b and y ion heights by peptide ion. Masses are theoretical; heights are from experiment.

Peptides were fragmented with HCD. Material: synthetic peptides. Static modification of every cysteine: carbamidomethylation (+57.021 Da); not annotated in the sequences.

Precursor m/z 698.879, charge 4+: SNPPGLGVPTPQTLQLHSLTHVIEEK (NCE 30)
BEGIN PEAKS
• (147.113, 9) <y1>
• (202.082, 32) <b2>
• (276.155, 11) <y2>
• (299.135, 4) <b3>
• (405.198, 8) <y3>
• (518.282, 11) <y4>
• (549.974, 1) <y14(3+)>
• (566.293, 2) <b6>
• (596.820, 8) <y10(2+)>
• (617.350, 6) <y5>
• (623.315, 9) <b7>
• (625.011, 76) <y16(3+)>
• (653.362, 6) <y11(2+)>
• (658.693, 2) <y17(3+)>
• (691.044, 13) <y18(3+)>
• (717.391, 9) <y12(2+)>
• (722.383, 20) <b8>
• (724.067, 1) <y19(3+)>
• (754.409, 5) <y6>
• (773.933, 10) <y13(2+)>
• (824.457, 32) <y14(2+)>
• (832.127, 5) <y23(3+)>
• (855.457, 7) <y7>
• (864.478, 33) <y24(3+)>
• (888.486, 11) <y15(2+)>
• (920.484, 3) <b10>
• (937.013, 100) <y16(2+)>
• (968.541, 4) <y8>
• (987.536, 8) <y17(2+)>
• (1036.063, 40) <y18(2+)>
• (1055.573, 11) <y9>
• (1192.632, 10) <y10>
• (1305.716, 4) <y11>
• (1433.775, 2) <y12>
END PEAKS

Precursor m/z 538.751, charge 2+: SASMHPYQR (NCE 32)
BEGIN PEAKS
• (159.076, 9) <b2>
• (175.119, 8) <y1>
• (246.108, 16) <b3>
• (350.680, 22) <y5(2+)>
• (459.716, 21) <y7(2+)>
• (514.208, 12) <b5>
• (563.294, 100) <y4>
• (700.353, 27) <y5>
• (831.393, 6) <y6>
• (918.425, 14) <y7>
END PEAKS

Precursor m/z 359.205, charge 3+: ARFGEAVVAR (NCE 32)
BEGIN PEAKS
• (173.116, 3) <y3(2+)>
• (175.119, 46) <y1>
• (222.650, 2) <y4(2+)>
• (228.146, 7) <b2>
• (246.156, 41) <y2>
• (345.224, 100) <y3>
• (375.214, 2) <b3>
• (432.235, 14) <b4>
• (444.293, 28) <y4>
• (515.330, 12) <y5>
• (561.278, 77) <b5>
• (632.315, 48) <b6>
• (731.383, 6) <b7>
END PEAKS

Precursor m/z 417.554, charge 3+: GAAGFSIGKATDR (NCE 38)
BEGIN PEAKS
• (129.066, 37) <b2>
• (175.119, 41) <y1>
• (200.103, 3) <b3>
• (290.146, 4) <y2>
• (295.666, 4) <y5(2+)>
• (324.177, 10) <y6(2+)>
• (380.719, 7) <y7(2+)>
• (391.194, 10) <y3>
• (424.235, 11) <y8(2+)>
• (462.231, 35) <y4>
• (497.769, 2) <y9(2+)>
• (526.280, 4) <y10(2+)>
• (561.799, 2) <y11(2+)>
• (590.326, 13) <y5>
• (647.347, 100) <y6>
• (760.431, 20) <y7>
• (847.463, 28) <y8>
• (994.532, 2) <y9>
END PEAKS

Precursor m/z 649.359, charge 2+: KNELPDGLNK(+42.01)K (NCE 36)
BEGIN PEAKS
• (147.113, 20) <y1>
• (243.145, 14) <b2>
• (317.218, 39) <y2>
• (372.188, 12) <b3>
• (431.261, 36) <y3>
• (485.272, 21) <b4>
• (544.345, 5) <y4>
• (601.367, 36) <y5>
• (697.352, 4) <b6>
• (716.394, 11) <y6>
• (754.373, 3) <b7>
• (813.446, 100) <y7>
• (867.457, 3) <b8>
• (926.531, 13) <y8>
• (981.500, 9) <b9>
• (1055.573, 4) <y9>
• (1169.616, 8) <y10>
END PEAKS

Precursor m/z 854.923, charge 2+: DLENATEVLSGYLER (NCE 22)
BEGIN PEAKS
• (175.119, 10) <y1>
• (229.118, 20) <b2>
• (304.162, 14) <y2>
• (358.161, 21) <b3>
• (417.246, 28) <y3>
• (472.204, 14) <b4>
• (543.241, 57) <b5>
• (580.309, 15) <y4>
• (637.330, 60) <y5>
• (644.289, 22) <b6>
• (676.346, 7) <y12(2+)>
• (724.362, 100) <y6>
• (740.868, 19) <y13(2+)>
• (773.331, 20) <b7>
• (797.410, 1) <y14(2+)>
• (837.446, 96) <y7>
• (872.400, 37) <b8>
• (936.515, 52) <y8>
• (985.484, 28) <b9>
• (1065.557, 36) <y9>
• (1072.516, 14) <b10>
• (1129.537, 1) <b11>
• (1166.605, 54) <y10>
• (1237.642, 12) <y11>
• (1292.600, 4) <b12>
• (1351.685, 9) <y12>
END PEAKS